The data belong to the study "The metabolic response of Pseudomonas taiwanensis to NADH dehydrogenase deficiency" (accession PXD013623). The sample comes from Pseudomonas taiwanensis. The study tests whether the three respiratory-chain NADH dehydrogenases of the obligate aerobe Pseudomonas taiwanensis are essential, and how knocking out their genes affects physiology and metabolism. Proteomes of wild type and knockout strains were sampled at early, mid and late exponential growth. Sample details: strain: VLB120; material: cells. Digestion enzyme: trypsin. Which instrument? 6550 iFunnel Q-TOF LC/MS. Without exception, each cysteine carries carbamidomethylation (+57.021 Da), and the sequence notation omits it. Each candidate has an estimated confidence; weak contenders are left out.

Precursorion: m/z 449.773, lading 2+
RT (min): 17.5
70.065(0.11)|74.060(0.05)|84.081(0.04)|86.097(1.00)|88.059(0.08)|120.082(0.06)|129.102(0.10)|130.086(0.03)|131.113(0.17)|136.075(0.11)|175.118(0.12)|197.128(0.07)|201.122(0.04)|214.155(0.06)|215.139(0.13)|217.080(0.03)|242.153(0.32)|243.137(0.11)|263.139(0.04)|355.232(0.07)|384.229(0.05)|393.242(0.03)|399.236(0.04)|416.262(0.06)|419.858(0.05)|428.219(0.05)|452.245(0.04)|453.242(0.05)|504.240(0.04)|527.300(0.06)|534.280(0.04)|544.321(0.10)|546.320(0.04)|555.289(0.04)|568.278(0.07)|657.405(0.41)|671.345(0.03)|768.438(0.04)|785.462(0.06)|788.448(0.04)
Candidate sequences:
  IQIQLQR (0.99)
Modifications: none | Molecular formula: C39H71N13O11 | Backbone bonds with an ion: 5 of 6
Labelled peaks: 86.097 L/I immonium, 175.118 y1, 214.155 a2, 242.153 b2, 355.232 b3, 393.242 y6^2, 399.236 y3-NH3, 416.262 y3, 527.300 y4-NH3, 544.321 y4, 657.405 y5, 768.438 y6-NH3, 785.462 y6